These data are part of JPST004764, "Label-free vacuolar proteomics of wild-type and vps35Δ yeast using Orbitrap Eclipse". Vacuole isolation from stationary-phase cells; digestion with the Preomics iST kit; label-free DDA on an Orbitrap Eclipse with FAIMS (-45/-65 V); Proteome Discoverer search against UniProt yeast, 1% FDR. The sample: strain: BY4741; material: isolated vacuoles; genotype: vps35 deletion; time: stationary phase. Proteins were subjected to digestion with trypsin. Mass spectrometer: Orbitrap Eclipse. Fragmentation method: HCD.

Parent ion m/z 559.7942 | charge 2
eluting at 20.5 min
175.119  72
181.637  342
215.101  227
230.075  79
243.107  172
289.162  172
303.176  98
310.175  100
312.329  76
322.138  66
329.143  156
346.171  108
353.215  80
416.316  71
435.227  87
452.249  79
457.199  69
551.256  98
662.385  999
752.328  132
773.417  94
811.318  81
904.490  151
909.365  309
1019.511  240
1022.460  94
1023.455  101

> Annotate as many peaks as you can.
310.175 [y2+]; 452.249 [y4+]; 662.385 [y6+]; 904.490 [y8+]; 1019.511 [y9+]; 215.101 [b2+]; 329.143 [b3+]; 457.199 [b4+]; 435.227 [y4-NH3+]; 773.417 [y7-NH3+]; 230.075 [internal-DN]; 243.107 [internal-NQ]; 353.215 [internal-PLAA]

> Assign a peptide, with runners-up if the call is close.
VDNQPLAAYK 99%

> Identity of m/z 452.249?
The peak at m/z 452.249 is y4+: the last 4 residues (AAYK), charge 1+.